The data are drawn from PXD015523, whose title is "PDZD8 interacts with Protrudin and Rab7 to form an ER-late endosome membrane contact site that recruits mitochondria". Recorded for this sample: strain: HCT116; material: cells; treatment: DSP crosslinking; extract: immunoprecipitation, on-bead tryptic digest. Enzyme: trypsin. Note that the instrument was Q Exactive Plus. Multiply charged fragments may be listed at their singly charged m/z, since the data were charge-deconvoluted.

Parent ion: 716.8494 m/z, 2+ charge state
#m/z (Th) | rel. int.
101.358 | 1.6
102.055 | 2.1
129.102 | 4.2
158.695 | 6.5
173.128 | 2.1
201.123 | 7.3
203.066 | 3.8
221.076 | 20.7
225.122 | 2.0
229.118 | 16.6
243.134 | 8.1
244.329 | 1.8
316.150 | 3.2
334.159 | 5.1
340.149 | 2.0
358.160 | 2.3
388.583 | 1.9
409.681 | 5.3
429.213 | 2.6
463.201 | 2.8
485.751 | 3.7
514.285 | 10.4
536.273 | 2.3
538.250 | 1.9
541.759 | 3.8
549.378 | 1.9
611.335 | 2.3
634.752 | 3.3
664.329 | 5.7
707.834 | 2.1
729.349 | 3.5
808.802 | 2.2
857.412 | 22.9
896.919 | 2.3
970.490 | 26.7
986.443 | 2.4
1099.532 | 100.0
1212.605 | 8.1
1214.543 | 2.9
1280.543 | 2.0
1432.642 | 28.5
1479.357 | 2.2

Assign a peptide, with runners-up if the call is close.
* LSENREQLELDS (prob. 0.99)

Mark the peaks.
102.055 Imm-E | 173.128 a2 | 201.123 b2 | 203.066 y2-H2O | 221.076 y2 | 225.122 internal LE-H2O | 229.118 internal LD | 243.134 internal LE | 316.150 y3-H2O | 334.159 y3 | 340.149 internal ELD-H2O | 358.160 internal ELD | 429.213 b7++ | 463.201 y4 | 485.751 b8++ | 541.759 b9-NH3++ | 664.329 b11++ | 707.834 parent-H2O++ | 729.349 b6 | 857.412 b7 | 970.490 b8 | 1099.532 b9 | 1212.605 b10

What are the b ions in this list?
b2, b6, b7, b8, b9, b10 and b11.